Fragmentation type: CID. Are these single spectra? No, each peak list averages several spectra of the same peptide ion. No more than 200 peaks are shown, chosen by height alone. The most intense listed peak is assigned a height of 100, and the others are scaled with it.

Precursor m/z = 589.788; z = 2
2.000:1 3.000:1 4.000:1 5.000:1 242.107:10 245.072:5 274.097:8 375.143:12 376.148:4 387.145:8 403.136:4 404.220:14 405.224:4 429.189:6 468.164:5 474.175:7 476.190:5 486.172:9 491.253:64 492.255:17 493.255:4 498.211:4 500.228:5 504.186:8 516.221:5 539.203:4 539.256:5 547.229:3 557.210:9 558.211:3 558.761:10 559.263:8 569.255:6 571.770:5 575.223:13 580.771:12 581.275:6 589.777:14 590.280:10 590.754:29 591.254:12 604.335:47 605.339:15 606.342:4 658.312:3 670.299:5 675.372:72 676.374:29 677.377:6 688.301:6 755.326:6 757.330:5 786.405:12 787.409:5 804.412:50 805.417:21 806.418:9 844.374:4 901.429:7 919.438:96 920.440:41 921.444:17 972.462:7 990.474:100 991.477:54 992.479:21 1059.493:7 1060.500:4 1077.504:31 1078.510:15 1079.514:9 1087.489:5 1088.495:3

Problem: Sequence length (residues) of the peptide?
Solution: Number of residues: 11.

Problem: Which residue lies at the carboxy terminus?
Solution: Lysine, symbol K.

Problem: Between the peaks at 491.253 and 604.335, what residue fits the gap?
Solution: Subtraction gives 113.082, which matches the residue mass of leucine or isoleucine (L/I) (113.084).

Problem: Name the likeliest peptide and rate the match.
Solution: TSADEAISWAK, probability 0.99

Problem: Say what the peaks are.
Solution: b3-H2O 242.107; DE internal 245.072; SAD internal 274.097; b4 375.143; b4 isotope 376.148; ADEA internal 387.145; SADE internal 403.136; y3 404.220; y3 isotope 405.224; DEAI internal 429.189; a5 476.190; b5-H2O 486.172; y4 491.253; y4 isotope 492.255; y4 2nd isotope 493.255; b5 504.186; y10++ 539.256; a6 547.229; b6-H2O 557.210; b6-H2O isotope 558.211; b6 575.223; precursor-H2O++ 580.771; precursor-H2O++ isotope 581.275; precursor++ 589.777; precursor++ isotope 590.280; y5 604.335; y5 isotope 605.339; y5 2nd isotope 606.342; b7-H2O 670.299; y6 675.372; y6 isotope 676.374; y6 2nd isotope 677.377; b7 688.301; b8-H2O 757.330; y7-H2O 786.405; y7-H2O isotope 787.409; y7 804.412; y7 isotope 805.417; y7 2nd isotope 806.418; y8-H2O 901.429; y8 919.438; y8 isotope 920.440; y8 2nd isotope 921.444; y9-H2O 972.462; y9 990.474; y9 isotope 991.477; y9 2nd isotope 992.479; y10-H2O 1059.493; y10-H2O isotope 1060.500; y10 1077.504; y10 isotope 1078.510; y10 2nd isotope 1079.514

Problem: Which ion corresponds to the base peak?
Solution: m/z 990.474 is labelled y9, which refers to the last 9 residues (ADEAISWAK), charge 1+.

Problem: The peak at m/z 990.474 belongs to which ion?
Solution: At m/z 990.474: y9, corresponding to the last 9 residues (ADEAISWAK), charge 1+.

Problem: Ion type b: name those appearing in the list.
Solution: b4, b5, b6 and b7.

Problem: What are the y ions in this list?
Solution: y3, y4, y5, y6, y7, y8, y9 and y10.